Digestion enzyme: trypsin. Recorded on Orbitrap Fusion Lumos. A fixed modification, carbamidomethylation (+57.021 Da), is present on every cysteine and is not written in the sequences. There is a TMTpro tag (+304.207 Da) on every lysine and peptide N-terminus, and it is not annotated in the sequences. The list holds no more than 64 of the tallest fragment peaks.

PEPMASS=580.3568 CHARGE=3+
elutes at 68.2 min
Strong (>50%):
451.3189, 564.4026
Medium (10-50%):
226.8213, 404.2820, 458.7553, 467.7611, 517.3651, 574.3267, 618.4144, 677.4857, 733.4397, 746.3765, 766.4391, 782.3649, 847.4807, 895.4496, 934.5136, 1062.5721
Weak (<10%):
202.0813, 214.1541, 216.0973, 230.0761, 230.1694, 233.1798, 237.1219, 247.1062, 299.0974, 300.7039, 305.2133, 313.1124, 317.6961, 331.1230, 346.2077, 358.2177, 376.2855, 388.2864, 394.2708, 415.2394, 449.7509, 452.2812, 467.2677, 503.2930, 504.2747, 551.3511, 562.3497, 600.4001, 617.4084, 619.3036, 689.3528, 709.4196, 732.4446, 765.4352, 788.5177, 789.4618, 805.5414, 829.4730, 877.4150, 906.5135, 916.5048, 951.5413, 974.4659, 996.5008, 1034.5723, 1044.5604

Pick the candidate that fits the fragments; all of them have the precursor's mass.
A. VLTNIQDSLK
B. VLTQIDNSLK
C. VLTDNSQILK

C, that is, VLTDNSQILK. Matched b and y ions by option: 6 for A, 5 for B and 11 for C.

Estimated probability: 99%
Ions assigned: 451.32: y1, 564.40: y2, 677.49: y3, 805.54: y4, 404.28: b1, 517.37: b2, 618.41: b3, 733.44: b4, 847.48: b5, 934.51: b6, 1062.57: b7, 788.52: y4-NH3, 600.40: b3-H2O, 829.47: b5-H2O, 916.50: b6-H2O, 1044.56: b7-H2O, 376.29: a1, 906.51: a6, 1034.57: a7, 202.08: int(NS), 216.10: int(SQ), 230.08: int(DN), 313.11: int(TDN-H2O), 331.12: int(TDN), 305.21: whole tag
Probable second peptide in the scan: FVTGGPMGDAGLTGR (3+, m/z 580.64): 503.29: y5, 551.35: b2, 574.33: y6, 689.35: y7, 709.42: b4, 746.38: y8, 766.44: b5, 877.42: y9, 974.47: y10